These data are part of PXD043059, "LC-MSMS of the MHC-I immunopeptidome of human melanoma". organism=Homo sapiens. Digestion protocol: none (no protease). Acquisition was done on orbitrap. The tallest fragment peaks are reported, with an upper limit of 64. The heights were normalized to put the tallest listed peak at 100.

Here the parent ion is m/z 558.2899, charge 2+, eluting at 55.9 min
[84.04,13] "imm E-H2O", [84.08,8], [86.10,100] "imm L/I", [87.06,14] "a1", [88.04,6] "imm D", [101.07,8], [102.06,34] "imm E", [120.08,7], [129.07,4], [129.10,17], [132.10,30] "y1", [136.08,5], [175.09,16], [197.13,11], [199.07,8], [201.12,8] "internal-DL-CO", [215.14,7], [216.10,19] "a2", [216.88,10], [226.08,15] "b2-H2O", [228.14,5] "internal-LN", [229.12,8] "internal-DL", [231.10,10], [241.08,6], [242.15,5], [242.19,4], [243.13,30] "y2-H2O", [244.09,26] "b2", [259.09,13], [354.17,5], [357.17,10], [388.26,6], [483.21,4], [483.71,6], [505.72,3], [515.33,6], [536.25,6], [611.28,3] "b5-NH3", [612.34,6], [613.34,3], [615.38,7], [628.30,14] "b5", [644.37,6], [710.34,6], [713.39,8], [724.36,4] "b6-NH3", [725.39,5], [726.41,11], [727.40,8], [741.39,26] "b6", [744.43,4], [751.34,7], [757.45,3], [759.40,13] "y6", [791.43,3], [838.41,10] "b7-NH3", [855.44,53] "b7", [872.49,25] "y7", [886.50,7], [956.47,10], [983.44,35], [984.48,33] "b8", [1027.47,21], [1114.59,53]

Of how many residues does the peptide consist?
Its length is 9 residues.

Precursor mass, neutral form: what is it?
The m/z less the proton mass (1.00728), all multiplied by 2, is 1114.565 Da.

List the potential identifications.
NEIRDLNEI (secure)